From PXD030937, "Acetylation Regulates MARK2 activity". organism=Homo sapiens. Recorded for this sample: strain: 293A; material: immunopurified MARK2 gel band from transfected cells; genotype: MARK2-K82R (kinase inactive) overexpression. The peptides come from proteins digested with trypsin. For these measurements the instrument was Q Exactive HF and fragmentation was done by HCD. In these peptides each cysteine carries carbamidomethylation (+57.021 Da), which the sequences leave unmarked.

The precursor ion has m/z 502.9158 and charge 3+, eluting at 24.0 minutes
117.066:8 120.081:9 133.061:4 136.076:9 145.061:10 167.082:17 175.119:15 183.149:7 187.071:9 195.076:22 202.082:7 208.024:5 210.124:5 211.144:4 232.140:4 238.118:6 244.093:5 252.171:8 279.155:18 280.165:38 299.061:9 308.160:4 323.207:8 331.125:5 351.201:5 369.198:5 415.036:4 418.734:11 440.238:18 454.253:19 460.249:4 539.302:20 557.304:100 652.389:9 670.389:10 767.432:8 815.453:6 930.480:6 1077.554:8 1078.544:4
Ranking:
- SGGEVFDYLVAHGR | confident
Elemental formula: C67H99N19O21; Theoretical neutral mass: 1505.7263 Da; Precursor mass error: -0.5 ppm; Matched intensity: 30%; Cleavages seen: 12 of 13; Observed mass: 1505.726 Da; Cleavage: one end was not made by the enzyme; Stretches of unproven order: S1-G2
Marked peaks: {"539.302": "y5", "440.238": "y4", "175.119": "y1", "145.061": "b2", "136.076": "Y immonium", "652.389": "y6", "120.081": "F immonium", "117.066": "a2", "1077.554": "y9", "202.082": "b3", "930.480": "y8", "815.453": "y7", "244.093": "int. GGE", "369.198": "y3", "331.125": "b4", "232.140": "y2"}